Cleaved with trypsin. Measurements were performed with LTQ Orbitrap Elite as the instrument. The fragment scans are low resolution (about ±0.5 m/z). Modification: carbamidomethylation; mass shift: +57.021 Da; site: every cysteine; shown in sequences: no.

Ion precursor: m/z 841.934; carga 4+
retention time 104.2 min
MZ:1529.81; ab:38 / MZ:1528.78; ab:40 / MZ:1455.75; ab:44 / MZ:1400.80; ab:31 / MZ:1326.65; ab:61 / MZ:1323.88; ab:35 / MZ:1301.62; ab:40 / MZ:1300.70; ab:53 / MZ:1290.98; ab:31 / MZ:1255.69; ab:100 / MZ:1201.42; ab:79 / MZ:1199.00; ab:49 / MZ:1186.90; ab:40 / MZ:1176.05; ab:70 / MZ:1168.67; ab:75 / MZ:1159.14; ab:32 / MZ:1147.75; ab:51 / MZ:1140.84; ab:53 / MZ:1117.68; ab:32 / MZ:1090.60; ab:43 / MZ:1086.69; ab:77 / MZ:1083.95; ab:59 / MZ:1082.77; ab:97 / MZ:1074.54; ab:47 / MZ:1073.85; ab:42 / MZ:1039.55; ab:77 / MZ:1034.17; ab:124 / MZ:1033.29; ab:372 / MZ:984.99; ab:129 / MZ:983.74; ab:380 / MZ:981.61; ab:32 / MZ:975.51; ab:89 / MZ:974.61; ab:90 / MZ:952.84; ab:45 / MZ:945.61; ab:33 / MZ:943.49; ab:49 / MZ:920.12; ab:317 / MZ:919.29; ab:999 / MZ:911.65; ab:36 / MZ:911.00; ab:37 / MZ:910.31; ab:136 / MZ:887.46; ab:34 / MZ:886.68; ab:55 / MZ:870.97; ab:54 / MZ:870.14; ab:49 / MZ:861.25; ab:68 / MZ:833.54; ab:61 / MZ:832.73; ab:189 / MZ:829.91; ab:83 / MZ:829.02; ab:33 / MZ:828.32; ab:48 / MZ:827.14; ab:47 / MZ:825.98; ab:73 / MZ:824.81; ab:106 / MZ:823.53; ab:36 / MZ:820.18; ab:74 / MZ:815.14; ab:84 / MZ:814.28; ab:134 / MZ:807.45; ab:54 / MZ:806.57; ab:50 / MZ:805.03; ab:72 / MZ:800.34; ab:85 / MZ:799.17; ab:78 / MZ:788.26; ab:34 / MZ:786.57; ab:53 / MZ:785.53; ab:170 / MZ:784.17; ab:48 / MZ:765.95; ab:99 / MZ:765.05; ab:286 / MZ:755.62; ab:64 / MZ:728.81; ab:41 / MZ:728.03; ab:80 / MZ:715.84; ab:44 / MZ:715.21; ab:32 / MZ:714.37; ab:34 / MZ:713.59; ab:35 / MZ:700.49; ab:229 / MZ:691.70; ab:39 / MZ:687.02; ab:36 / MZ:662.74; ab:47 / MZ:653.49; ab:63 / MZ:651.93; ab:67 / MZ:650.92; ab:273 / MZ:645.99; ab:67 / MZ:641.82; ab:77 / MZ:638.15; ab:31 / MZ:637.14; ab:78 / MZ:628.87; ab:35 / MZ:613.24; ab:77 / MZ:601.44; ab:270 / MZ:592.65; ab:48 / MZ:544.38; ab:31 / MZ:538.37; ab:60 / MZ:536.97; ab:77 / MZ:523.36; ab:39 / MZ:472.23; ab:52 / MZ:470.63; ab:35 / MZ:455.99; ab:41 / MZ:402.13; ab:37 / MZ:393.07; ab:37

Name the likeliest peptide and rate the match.
TEEQRAEVEEVVEPLPSEKVAETPAEELVK, 0.99

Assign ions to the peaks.
ion	m/z
b10²⁺	601.44
b11²⁺	650.92
b12²⁺	700.49
b13²⁺ or y21³⁺	765.05
y7	785.53
y7 iso1	786.57
y15²⁺	814.28
y17²⁺	919.29
b8	943.49
y18-H2O²⁺	974.61
y18²⁺	983.74
y19²⁺	1033.29
y20²⁺	1082.77
y10	1086.69
b10	1201.42
b11	1300.70
b11 iso1	1301.62
b13	1528.78

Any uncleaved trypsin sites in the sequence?
The missed-cleavage count is 2, with no cut after R5 and K19.

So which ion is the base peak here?
That's y17²⁺ at m/z 919.29, in other words the last 17 residues (PLPSEKVAETPAEELVK), charge 2+.

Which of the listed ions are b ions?
b8, b10, b11, b12 and b13.

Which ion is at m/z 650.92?
For m/z 650.92, the assignment is b11²⁺: the first 11 residues (TEEQRAEVEEV), charge 2+.